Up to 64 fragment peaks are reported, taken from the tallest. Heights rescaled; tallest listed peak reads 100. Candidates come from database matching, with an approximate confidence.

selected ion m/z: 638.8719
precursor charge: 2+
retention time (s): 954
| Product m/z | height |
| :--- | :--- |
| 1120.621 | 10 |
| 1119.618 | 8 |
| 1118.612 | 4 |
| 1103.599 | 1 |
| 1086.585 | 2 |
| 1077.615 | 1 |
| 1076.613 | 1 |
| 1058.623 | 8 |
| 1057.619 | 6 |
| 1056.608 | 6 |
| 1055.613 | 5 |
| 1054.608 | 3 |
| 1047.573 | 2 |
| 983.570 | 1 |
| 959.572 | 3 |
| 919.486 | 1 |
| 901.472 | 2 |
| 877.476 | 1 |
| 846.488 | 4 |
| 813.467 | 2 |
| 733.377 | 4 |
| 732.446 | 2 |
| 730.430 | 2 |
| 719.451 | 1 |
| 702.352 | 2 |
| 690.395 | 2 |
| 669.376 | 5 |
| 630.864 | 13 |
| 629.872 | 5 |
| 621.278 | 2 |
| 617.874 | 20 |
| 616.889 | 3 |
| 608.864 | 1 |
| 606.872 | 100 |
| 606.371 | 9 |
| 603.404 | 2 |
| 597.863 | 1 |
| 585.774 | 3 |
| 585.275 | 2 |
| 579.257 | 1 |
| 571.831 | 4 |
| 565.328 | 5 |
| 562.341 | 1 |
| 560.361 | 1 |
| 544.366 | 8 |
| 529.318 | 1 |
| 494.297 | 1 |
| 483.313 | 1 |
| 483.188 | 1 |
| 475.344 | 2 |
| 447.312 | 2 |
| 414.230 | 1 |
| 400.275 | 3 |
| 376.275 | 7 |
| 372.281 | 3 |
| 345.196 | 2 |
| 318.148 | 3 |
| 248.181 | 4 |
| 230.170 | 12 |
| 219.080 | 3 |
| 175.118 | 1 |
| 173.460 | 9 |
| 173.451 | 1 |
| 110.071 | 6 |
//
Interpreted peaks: {"376.28": "y1+", "447.31": "y2+", "544.37": "y3+", "730.43": "y5+", "877.48": "y6+", "400.28": "b2+", "733.38": "b5+", "901.47": "b7+", "813.47": "y6-CH4SO+", "483.31": "b3-CH4SO+", "669.38": "b5-CH4SO+", "372.28": "a2+", "606.87": "prec-CH4SO++", "629.87": "prec-H2O++", "230.17": "cleaved tag"}
Candidate peptides: {"(+229.16)-GLM(+15.99)GEPAK(+229.16)": "fairly confident"}
PTMs: a TMT 6/10/11-plex tag on the N-terminus, oxidation on M3 and a TMT 6/10/11-plex tag on K8
Calculated mass: 1275.7263 Da
Mass error: +2.3 ppm
Matched intensity: 47%
Bonds covered: 5 of 7

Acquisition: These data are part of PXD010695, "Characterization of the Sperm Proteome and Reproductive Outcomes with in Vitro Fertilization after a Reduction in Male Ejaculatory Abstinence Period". Organism of origin: Homo sapiens. The sample: material: sperm from semen; clinical group: normal. Proteolysis: trypsin. Which instrument and fragmentation? Orbitrap Fusion and HCD.